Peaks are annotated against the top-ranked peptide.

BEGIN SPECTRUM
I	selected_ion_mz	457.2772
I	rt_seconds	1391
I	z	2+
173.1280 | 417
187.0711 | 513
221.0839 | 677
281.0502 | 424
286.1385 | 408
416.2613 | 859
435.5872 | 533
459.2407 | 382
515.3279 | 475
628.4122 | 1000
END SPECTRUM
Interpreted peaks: 416.2613 = y4 | 515.3279 = y5 +V | 628.4122 = y6 +L | 187.0711 = b2 +DA | 286.1385 = b3 +V
Shortlist:
  DAVLVAIGR, 99%
Mods: none
Calculated mass: 912.5393 Da
Precursor mass error: +0.6 ppm
Share of listed intensity explained: 57%
Bonds covered: 4 of 8
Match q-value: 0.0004
Protein match: Dihydrolipoyl dehydrogenase (lpdA, P0A9P2)
Protein positions: 265-273
Measured neutral mass: 912.540 Da
Residues whose order the peaks leave open: D1-A2, A6-R9

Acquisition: The sample was sourced from Escherichia coli. The enzyme used for digestion was trypsin. Analysis was carried out on Orbitrap Astral.